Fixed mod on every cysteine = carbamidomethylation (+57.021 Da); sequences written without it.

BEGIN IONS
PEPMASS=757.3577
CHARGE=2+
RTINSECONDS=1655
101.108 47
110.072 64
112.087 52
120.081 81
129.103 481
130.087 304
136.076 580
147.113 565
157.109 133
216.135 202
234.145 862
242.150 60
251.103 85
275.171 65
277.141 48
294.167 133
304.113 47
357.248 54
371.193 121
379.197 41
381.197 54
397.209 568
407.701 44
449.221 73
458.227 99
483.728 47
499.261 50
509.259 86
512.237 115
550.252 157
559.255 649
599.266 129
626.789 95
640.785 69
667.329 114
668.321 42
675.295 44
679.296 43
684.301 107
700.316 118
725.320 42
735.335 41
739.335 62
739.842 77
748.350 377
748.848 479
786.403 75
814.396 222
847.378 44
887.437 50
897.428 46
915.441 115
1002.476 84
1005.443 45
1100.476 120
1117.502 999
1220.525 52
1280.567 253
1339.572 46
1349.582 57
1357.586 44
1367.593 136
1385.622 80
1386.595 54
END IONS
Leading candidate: RHSQGTFTSDYSK (secure)
Modifications: none; Elemental formula: C64H96N20O23; Monoisotopic mass: 1512.6957 Da; Precursor error: +3.4 ppm; Matched intensity: 89%; Backbone bonds with an ion: 11 of 12; Protein match: Pro-glucagon (GCG, P01275); Protein positions: 52-64
Ion assignments: y1+ (147.11), y2+ (234.15), y3+ (397.21), y4+ (512.24), y5+ (599.27), y6+ (700.32), y7+ (847.38), y9+ (1005.44), y12+ (1357.59), y12++ (679.30), b2+ (294.17), b3+ (381.20), b4+ (509.26), b6+ (667.33), b7+ (814.40), b7++ (407.70), b8+ (915.44), b8++ (458.23), b9+ (1002.48), b10+ (1117.50), b10++ (559.26), b11+ (1280.57), b11++ (640.79), b12+ (1367.59), b12++ (684.30), y1-H2O+ (129.10), y1-NH3+ (130.09), y2-H2O+ (216.14), y3-H2O+ (379.20), b2-NH3+ (277.14), b8-H2O+ (897.43), b8-H2O++ (449.22), b10-NH3+ (1100.48), b10-H2O++ (550.25), b12-H2O+ (1349.58), b12-H2O++ (675.30), a7+ (786.40), p-H2O++ (748.35), p-NH3++ (748.85), int. YS (251.10), int. TSD (304.11), immonium K (101.11), immonium H (110.07), immonium R-NH3 (112.09), immonium F (120.08), immonium Y (136.08)

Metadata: The sample is from Homo sapiens. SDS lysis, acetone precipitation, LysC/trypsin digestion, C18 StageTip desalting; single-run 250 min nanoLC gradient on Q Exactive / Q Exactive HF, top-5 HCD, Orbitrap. Recorded for this sample: material: cell line; strain: TOV112D. Enzyme: trypsin. Fragmentation used: HCD.